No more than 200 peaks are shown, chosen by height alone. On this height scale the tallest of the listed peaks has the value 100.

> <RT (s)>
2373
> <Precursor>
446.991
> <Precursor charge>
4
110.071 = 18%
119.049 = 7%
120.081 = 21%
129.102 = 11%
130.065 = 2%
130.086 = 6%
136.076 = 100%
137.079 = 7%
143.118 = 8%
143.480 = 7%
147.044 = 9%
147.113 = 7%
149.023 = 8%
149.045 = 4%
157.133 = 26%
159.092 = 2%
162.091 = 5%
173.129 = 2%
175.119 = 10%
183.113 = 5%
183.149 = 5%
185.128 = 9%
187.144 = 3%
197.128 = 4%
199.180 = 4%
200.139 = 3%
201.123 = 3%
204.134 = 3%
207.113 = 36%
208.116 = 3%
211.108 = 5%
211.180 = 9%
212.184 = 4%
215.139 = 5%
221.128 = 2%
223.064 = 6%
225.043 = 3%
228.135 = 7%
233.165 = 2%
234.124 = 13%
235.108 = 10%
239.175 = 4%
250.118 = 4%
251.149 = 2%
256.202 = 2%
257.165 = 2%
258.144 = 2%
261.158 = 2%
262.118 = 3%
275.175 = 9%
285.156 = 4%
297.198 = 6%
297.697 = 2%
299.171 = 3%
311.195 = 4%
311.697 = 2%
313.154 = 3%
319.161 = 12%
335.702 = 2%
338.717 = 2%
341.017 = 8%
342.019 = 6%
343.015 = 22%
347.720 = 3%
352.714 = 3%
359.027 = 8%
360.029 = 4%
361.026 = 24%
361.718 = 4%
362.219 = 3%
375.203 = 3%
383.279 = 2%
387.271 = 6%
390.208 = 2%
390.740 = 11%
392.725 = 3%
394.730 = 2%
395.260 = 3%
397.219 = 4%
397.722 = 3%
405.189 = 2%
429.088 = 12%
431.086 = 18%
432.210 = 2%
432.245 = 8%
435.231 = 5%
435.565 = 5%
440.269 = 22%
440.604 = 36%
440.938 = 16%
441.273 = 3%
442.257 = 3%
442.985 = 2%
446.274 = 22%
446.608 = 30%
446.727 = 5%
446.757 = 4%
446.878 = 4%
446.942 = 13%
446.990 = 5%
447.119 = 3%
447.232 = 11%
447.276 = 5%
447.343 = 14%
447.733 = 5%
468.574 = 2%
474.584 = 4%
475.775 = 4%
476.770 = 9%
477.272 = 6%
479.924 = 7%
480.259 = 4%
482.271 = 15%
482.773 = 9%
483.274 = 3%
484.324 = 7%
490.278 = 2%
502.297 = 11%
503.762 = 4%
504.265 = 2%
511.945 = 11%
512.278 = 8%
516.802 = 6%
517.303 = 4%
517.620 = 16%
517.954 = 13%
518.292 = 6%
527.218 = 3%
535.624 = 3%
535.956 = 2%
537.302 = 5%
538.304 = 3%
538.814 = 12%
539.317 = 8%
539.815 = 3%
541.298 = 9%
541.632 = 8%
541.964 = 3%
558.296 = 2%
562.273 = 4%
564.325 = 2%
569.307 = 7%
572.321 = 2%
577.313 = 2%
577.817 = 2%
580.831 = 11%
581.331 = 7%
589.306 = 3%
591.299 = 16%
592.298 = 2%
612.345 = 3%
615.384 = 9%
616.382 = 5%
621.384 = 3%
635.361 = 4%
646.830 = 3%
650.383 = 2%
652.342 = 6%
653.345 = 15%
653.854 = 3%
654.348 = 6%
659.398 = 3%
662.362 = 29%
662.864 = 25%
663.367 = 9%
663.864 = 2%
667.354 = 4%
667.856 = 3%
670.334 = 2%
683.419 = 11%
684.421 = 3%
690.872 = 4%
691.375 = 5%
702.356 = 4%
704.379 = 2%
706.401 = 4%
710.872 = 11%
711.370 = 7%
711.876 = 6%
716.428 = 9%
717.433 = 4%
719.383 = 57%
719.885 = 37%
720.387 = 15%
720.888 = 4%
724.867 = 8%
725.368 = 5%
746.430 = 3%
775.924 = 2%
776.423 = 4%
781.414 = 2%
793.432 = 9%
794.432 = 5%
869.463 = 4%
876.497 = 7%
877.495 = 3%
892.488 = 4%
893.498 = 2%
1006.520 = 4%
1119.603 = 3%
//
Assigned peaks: 147.113: y1 +K, 319.161: y2 +D[Carbamidomethyl], 432.245: y3 +I, 569.307: y4 +H, 285.156: y4++, 228.135: y5+++ +L, 876.497: y7 +PP, 516.802: y8++ +R, 580.831: y9++ +Q, 662.362: y10++ +Y, 719.383: y11++ +N, 479.924: y11+++, 775.924: y12++ +L, 517.620: y12+++, 541.298: y13+++ +A, 235.108: b2 +YA, 1006.520: b8, 503.762: b8++, 129.102: y1-H2O, 130.086: y1-NH3, 572.321: y9-NH3++, 710.872: y11-NH3++, 207.113: a2, 446.990: precursor++++, 299.171: internal ALN, 562.273: internal NYQR, 110.071: imm. H, 136.076: imm. Y, 137.079: imm. Y isotope, 208.116: a2 isotope, 480.259: y11+++ isotope, 504.265: b8++ isotope, 517.303: y8++ isotope, 517.954: y12+++ isotope, 518.292: y12+++ 2nd isotope, 541.632: y13+++ isotope, 541.964: y13+++ 2nd isotope, 581.331: y9++ isotope, 662.864: y10++ isotope, 663.367: y10++ 2nd isotope, 663.864: y10++ 3rd isotope, 711.370: y11-NH3++ isotope, 711.876: y11-NH3++ 2nd isotope, 719.885: y11++ isotope, 720.387: y11++ 2nd isotope, 720.888: y11++ 3rd isotope, 776.423: y12++ isotope, 877.495: y7 isotope
Possible sequences:
1. YALNYQRPPLHID[Carbamidomethyl]K, probability 90%
Modified residues: carbamidomethylation on D13
Elemental formula: C82H125N23O22
Explained intensity: 38%
Cleavages seen: 13 of 13
Source protein: Mitotic chromosome and X-chromosome-associated protein mix-1 (mix-1, Q09591)
Protein positions: 507-520
Organism: Caenorhabditis elegans
Precursor neutral mass: 1783.935 Da
Order taken from the database: none

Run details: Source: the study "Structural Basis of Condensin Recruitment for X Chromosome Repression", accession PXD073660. Sample source (organism): Caenorhabditis elegans. The sample: treatment: BS3 cross-linking; dose: 0.5 mM BS3; extract: in-gel trypsin digest of cross-linked bands. The digestion used trypsin. Acquisition was done on Orbitrap Ascend.